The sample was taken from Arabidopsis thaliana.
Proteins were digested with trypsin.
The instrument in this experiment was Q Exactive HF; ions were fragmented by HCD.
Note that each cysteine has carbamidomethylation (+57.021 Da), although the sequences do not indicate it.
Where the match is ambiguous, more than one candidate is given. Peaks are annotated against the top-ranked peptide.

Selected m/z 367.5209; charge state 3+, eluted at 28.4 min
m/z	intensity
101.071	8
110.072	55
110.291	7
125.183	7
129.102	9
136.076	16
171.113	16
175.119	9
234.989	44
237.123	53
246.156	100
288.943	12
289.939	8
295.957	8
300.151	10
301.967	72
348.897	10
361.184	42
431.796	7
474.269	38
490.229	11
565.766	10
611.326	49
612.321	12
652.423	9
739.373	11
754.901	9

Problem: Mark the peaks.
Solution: 175.12 [y1]; 246.16 [y2]; 361.18 [y3]; 474.27 [y4]; 611.33 [y5]; 490.23 [b4]; 171.11 [a2]; 101.07 [imm Q]; 110.07 [imm H]; 136.08 [imm Y]

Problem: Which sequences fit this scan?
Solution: PTYQHIDAR
Chance of being right: 99%

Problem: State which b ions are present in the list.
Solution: b4.

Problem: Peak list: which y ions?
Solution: y1, y2, y3, y4 and y5.

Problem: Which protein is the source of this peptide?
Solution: Thiosulfate/3-mercaptopyruvate sulfurtransferase 1, mitochondrial (STR1, O64530), residues 261 to 269; it is shared, with other genes numbering 2.